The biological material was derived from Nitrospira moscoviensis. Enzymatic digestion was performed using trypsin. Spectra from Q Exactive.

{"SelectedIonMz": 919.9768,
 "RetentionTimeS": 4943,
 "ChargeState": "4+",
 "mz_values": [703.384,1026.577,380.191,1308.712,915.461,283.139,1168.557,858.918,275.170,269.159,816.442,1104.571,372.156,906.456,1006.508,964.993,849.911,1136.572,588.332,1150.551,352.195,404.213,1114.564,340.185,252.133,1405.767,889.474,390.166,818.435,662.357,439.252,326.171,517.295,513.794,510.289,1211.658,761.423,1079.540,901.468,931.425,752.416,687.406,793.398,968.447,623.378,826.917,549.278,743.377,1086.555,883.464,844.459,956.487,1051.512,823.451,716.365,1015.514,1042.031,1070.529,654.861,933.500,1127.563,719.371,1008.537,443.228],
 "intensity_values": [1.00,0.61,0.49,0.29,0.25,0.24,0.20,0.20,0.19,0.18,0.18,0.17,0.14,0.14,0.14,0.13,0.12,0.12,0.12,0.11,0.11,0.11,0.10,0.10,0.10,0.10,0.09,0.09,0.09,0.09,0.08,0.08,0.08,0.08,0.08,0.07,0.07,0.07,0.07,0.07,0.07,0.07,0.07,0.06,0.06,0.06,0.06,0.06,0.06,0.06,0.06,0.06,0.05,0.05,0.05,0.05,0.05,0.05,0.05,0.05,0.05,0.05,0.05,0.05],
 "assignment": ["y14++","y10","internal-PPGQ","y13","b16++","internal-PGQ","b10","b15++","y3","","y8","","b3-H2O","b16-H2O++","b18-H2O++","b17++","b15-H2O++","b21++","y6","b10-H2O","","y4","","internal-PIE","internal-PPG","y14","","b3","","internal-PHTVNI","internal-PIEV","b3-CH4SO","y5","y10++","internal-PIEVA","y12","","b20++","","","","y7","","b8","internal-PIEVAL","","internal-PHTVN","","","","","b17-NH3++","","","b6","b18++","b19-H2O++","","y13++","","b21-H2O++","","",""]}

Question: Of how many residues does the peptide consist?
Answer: The peptide has 35 residues.

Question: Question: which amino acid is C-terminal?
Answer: The residue is lysine (K).

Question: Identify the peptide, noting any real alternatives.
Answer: ELM[Oxidation]VQVHDTVPHTVNIVTAGNPPGQPIEVALEAGK
Assignment confidence: confident, 99%

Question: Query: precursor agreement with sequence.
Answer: A theoretical m/z of 919.9805 puts the error at -4.1 ppm.

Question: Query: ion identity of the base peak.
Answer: The peak at m/z 703.384 comes from y14++, that is, the last 14 residues (PPGQPIEVALEAGK), charge 2+.

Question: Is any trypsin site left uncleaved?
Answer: No, none.